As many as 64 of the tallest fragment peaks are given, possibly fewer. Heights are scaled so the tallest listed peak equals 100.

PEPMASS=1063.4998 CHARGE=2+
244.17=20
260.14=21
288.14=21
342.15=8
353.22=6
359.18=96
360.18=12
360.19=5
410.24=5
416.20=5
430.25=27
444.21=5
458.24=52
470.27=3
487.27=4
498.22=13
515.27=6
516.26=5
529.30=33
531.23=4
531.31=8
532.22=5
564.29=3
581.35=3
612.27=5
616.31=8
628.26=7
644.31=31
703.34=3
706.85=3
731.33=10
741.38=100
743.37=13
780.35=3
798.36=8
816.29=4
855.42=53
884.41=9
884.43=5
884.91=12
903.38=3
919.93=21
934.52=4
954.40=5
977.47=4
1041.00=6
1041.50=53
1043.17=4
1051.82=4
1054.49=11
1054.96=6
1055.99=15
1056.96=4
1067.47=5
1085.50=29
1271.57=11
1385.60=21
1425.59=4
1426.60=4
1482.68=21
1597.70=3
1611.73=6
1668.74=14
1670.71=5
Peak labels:
  244.17 y2 +PK
  529.30 y5 +GID
  741.38 y7 +PD
  855.42 y8 +N
  1041.50 y9 +W
  1611.73 y15
  1668.74 y16 +G
  884.41 y17(2+) +V
  919.93 y18(2+) +A
  288.14 b2 +C(pam)I
  359.18 b3 +A
  458.24 b4 +V
  515.27 b5 +G
  644.31 b6 +E
  731.33 b7 +S
  903.38 b9 +DG
  1085.50 b11 +S(-h2o)I
  1271.57 b12 +W
  1385.60 b13 +N
  1482.68 b14 +P
  1597.70 b15 +D
  954.40 b10-H2O
  1067.47 b11-H2O
  260.14 a2
  430.25 a4
  487.27 a5
  703.34 a7
  1054.49 parent-H2O(2+)
  498.22 internal PDGID
  884.91 y17(2+)+i
Suggested sequence: C(pam)IAVGESDGS(-h2o)IWNPDGIDPK
Certainty: 0.70
Close rivals: C(pam)IAVGESD(-h2o)GSIWNPDGIDPK - 0.15
Positional isomers that this scan does not fully resolve.

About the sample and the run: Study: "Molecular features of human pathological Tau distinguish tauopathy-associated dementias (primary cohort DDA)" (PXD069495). Species sampled: Homo sapiens. Sample details: material: cerebral cortex; clinical group: chronic traumatic encephalopathy; extract: sarkosyl-insoluble fraction. The protein sample was treated with trypsin for digestion. Spectra were acquired on timsTOF Pro.